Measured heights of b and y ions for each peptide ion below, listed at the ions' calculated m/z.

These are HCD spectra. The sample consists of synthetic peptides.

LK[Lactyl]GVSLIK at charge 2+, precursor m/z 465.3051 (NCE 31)
147.113 54 y1
260.197 20 y2
314.207 37 b2
371.229 11 b3
373.281 4 y3
408.763 16 y7++
460.313 11 y4
470.297 10 b4
557.329 6 b5
559.381 6 y5
616.403 100 y6
670.413 8 b6
783.497 4 b7
816.519 36 y7

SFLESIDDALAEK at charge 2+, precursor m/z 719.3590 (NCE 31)
147.113 9 y1
235.108 100 b2
276.155 4 y2
347.193 20 y3
348.192 21 b3
381.187 1 y7++
460.277 20 y4
477.234 2 b4
531.314 10 y5
602.309 1 y11++
646.341 14 y6
677.350 1 b6
761.368 23 y7
874.452 12 y8
961.484 46 y9
978.441 1 b9
1090.526 31 y10
1091.526 16 b10
1203.610 19 y11
1291.605 1 b12

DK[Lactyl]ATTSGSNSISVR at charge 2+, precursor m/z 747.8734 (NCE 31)
175.119 100 y1
274.187 10 y2
316.150 44 b2
361.219 7 y3
387.187 76 b3
474.303 2 y4
488.235 44 b4
504.259 8 y10++
590.302 16 y12++
675.378 28 y6
690.360 10 y13++
819.432 17 y8
906.464 34 y9
934.411 4 b9
1007.512 29 y10
1108.559 56 y11
1134.527 5 b11
1179.596 47 y12

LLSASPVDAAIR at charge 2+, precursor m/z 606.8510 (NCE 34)
175.119 24 y1
227.175 25 b2
288.203 3 y2
314.207 9 b3
359.240 2 y3
371.216 12 y7++
385.245 2 b4
414.732 4 y8++
430.277 27 y4
545.304 10 y5
550.309 2 y11++
644.373 6 y6
741.425 74 y7
828.457 40 y8
899.495 22 y9
986.527 100 y10
1099.611 6 y11

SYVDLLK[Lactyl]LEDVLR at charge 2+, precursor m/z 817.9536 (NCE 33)
175.119 50 y1
251.103 54 b2
288.203 20 y2
350.171 6 b3
387.271 19 y3
465.198 15 b4
502.298 21 y4
578.282 12 b5
631.341 30 y5
691.366 4 b6
744.425 100 y6
944.541 93 y7
1004.566 11 b8
1057.625 63 y8
1170.709 23 y9
1285.736 58 y10
1384.805 18 y11

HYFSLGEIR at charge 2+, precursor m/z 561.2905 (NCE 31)
175.119 30 y1
288.203 34 y2
301.130 83 b2
417.246 1 y3
474.235 2 b8++
474.267 6 y4
535.230 3 b4
587.351 11 y5
648.314 3 b5
674.383 26 y6
705.336 1 b6
821.452 100 y7
834.378 5 b7
947.462 1 b8
984.515 54 y8

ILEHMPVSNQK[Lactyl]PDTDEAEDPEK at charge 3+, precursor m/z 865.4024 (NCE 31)
147.113 11 y1
227.175 5 b2
276.155 8 y2
361.189 1 b6++
373.208 46 y3
409.182 1 y7++
454.239 1 b8++
488.235 13 y4
493.277 16 b4
511.260 4 b9++
575.290 11 b10++
617.278 8 y5
623.260 23 y11++
624.317 27 b5
675.348 15 b11++
688.315 10 y6
723.318 4 y12++
723.874 1 b12++
781.388 1 b13++
817.357 9 y7
820.439 20 b7
844.368 3 y14++
907.471 5 b8
932.384 11 y8
1021.514 20 b9
1033.432 10 y9
1051.465 2 y18++
1111.500 1 b19++
1148.459 4 y10
1149.572 15 b10
1245.512 100 y11
1349.688 13 b11
1445.628 2 y12
1687.729 1 y14

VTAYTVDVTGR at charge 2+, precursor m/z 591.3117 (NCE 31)
175.119 30 y1
201.123 65 b2
232.140 5 y2
272.160 17 b3
274.145 1 y5++
323.680 2 y6++
333.188 12 y3
374.203 2 y7++
432.257 41 y4
435.224 5 b4
455.735 6 y8++
491.254 3 y9++
536.271 5 b5
541.777 1 y10++
547.283 55 y5
635.340 1 b6
646.352 56 y6
747.400 100 y7
750.367 1 b7
849.435 1 b8
910.463 81 y8
981.500 99 y9
1007.504 1 b10
1082.548 26 y10

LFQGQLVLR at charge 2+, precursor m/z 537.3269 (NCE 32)
175.119 35 y1
261.160 24 b2
288.203 20 y2
387.271 21 y3
389.218 3 b3
446.240 1 b4
480.785 5 y8++
500.355 11 y4
628.414 12 y5
685.436 78 y6
687.382 1 b6
786.451 2 b7
813.494 100 y7
960.562 9 y8

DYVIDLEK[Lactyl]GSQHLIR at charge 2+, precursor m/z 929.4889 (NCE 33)
175.119 100 y1
279.098 41 b2
288.203 10 y2
378.166 18 b3
401.287 4 y3
491.250 5 b4
505.791 3 y8++
538.346 5 y4
606.277 6 b5
753.437 5 y6
810.458 23 y7
1010.574 12 y8
1139.617 32 y9
1252.701 6 y10
1367.728 10 y11

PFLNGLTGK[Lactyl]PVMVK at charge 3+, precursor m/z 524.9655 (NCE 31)
147.113 36 y1
245.128 24 b2
246.181 17 y2
287.175 39 y5++
358.213 19 b3
377.222 18 y3
387.233 6 y6++
472.255 9 b4
476.290 15 y4
529.277 19 b5
551.320 1 y10++
573.343 100 y5
598.837 2 b11++
642.361 10 b6
738.418 1 y13++
743.409 4 b7
773.459 2 y6
800.430 12 b8
830.480 23 y7
931.528 10 y8
1000.546 6 b9

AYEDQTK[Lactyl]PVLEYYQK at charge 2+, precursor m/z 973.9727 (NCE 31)
147.113 15 y1
235.108 47 b2
275.171 12 y2
364.150 21 b3
438.235 19 y3
479.177 18 b4
520.277 5 y8++
601.298 31 y4
607.236 6 b5
609.306 14 b10++
620.335 1 y9++
708.284 9 b6
730.341 35 y5
836.891 1 b13++
843.425 21 y6
908.400 6 b7
942.493 10 y7
1005.452 1 b8
1039.546 100 y8
1104.521 1 b9
1217.605 1 b10
1239.662 28 y9
1340.710 13 y10
1346.647 1 b11
1468.768 1 y11
1583.795 4 y12
1672.774 1 b13
1712.838 1 y13

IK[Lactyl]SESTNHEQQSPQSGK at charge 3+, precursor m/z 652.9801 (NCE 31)
147.113 19 y1
201.123 4 b3++
204.134 16 y2
291.166 12 y3
314.207 26 b2
401.239 5 b3
419.225 1 y4
485.235 3 b8++
516.278 20 y5
530.282 1 b4
549.757 5 b9++
563.268 7 y10++
613.786 1 b10++
620.289 17 y11++
670.813 1 y12++
677.815 1 b11++
714.329 2 y13++
721.331 1 b12++
731.368 3 y7
769.858 10 b13++
778.850 4 y14++
822.366 100 y15++
859.427 13 y8
922.424 26 y16++
969.464 1 b8
988.469 13 y9
1125.528 3 y10
1226.565 1 b10
1340.619 1 y12
1556.694 1 y14

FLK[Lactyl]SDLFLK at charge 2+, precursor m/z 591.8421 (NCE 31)
147.113 36 y1
260.197 27 y2
261.160 31 b2
407.265 20 y3
461.276 20 b3
461.766 19 y7++
518.308 20 y8++
520.349 20 y4
548.308 4 b4
635.376 16 y5
663.335 12 b5
722.408 68 y6
776.419 9 b6
922.524 100 y7
1035.609 15 y8